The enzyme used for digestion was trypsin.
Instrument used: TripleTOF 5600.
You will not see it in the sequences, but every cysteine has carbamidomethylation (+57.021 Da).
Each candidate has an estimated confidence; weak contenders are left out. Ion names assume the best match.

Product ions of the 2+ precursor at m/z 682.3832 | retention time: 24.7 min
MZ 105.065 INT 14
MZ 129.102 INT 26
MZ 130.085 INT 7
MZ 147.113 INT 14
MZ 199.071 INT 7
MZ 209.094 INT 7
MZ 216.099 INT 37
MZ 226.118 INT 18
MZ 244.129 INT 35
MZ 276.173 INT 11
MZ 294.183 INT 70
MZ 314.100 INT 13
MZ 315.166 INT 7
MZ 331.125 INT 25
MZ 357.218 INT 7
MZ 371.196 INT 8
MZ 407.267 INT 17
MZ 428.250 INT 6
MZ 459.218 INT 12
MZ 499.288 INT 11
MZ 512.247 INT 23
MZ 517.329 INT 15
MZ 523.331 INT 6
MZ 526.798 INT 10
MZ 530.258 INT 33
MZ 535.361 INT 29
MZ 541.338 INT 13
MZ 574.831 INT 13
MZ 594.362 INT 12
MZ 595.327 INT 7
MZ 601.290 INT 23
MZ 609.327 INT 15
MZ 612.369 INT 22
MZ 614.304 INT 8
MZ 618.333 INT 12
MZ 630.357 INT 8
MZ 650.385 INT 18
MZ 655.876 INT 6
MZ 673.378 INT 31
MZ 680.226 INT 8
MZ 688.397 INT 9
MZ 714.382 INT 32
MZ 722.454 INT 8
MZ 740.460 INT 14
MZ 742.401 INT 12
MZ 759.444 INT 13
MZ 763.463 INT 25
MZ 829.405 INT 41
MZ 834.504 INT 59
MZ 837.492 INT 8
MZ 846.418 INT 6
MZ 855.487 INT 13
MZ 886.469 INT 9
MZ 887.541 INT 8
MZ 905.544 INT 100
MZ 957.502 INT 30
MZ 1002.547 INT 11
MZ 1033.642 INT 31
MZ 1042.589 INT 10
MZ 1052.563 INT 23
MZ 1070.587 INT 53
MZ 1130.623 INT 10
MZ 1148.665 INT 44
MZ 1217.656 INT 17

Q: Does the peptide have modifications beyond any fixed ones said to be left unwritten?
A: None to report.

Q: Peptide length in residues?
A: The peptide has 12 residues.

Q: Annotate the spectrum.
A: y1 +K (147.113), y2 +F (294.183), y3 +I (407.267), y4 +K (535.361), y5 +D (650.385), y6 +L (763.463), y7 +A (834.504), y8 +A (905.544), y9 +K (1033.642), y9++ (517.329), y10 +D (1148.665), y10++ (574.831), b2 +SQ (216.099), b3 +D (331.125), b4 +K (459.218), b5 +A (530.258), b6 +A (601.290), b7 +L (714.382), b8 +D (829.405), b9 +K (957.502), b10 +I (1070.587), b11 +F (1217.656), b11++ (609.327), y1-H2O (129.102), y1-NH3 (130.085), y2-H2O (276.173), y8-H2O (887.541), y11-NH3++ (630.357), b2-NH3 (199.071), b3-NH3 (314.100), b5-H2O (512.247), b10-H2O (1052.563), b10-H2O++ (526.798), a10 (1042.589), prec-H2O++ (673.378), internal-DK (244.129), internal-DKA (315.166), internal-AALD (371.196), internal-ALDK (428.250)

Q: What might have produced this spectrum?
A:
1. SQDKAALDKIFK: 0.99

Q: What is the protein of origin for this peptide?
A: Ictacalcin (LOC109105905, A0A8C1NVJ5), residues 122 to 133; the same sequence is also encoded elsewhere (other genes: 5).

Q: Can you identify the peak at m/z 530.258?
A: The signal at m/z 530.258 corresponds to b5, namely the first 5 residues (SQDKA), charge 1+.

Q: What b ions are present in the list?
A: b2, b3, b4, b5, b6, b7, b8, b9, b10 and b11.